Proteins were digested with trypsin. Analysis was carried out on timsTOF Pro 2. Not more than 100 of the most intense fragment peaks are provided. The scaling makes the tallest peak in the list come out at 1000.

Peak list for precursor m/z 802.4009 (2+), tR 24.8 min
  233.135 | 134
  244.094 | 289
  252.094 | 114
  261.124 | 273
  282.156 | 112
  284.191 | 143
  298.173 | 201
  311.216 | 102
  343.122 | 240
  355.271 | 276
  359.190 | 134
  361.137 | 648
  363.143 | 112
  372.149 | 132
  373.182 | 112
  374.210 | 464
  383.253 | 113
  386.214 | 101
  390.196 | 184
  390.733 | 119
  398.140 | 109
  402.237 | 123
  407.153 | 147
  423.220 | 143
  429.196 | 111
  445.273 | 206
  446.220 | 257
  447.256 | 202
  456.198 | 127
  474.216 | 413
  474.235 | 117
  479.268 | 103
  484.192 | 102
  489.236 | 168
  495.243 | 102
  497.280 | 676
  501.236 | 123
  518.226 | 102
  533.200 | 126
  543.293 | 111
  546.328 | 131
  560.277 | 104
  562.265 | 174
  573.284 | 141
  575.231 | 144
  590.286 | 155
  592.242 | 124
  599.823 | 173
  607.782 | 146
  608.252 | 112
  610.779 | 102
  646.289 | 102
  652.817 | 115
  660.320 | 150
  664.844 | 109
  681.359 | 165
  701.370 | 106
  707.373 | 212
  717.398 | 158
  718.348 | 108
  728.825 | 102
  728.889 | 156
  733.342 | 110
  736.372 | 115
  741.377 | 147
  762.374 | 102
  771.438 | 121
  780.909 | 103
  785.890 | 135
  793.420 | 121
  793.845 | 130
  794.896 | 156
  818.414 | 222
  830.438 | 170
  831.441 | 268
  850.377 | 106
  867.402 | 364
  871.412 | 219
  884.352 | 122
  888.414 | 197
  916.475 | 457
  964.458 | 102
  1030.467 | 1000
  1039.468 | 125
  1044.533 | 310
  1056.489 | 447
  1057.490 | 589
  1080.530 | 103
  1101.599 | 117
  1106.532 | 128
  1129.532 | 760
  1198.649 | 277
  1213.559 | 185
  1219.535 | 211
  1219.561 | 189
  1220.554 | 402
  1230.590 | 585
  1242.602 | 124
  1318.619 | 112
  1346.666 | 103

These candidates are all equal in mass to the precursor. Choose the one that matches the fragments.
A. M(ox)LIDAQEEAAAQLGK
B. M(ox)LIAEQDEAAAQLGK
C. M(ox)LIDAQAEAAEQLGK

The peptide is M(ox)LIDAQAEAAEQLGK (C).

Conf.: very high, 99%
Fragment annotation:
* 445.273 = y4
* 423.220 = y8^2+
* 916.475 = y9
* 1044.533 = y10
* 1230.590 = y12
* 728.889 = y14^2+
* 261.124 = b2
* 374.210 = b3
* 489.236 = b4
* 560.277 = b5
* 888.414 = b8
* 1213.559 = y12-17
* 233.135 = a2
Looks chimeric with: SSGEIVYC(cam)GQVFEK [z=2] - b4 361.137, b5 474.216, b6 573.284, y6 707.373, y7 867.402, y8 1030.467, y9 1129.532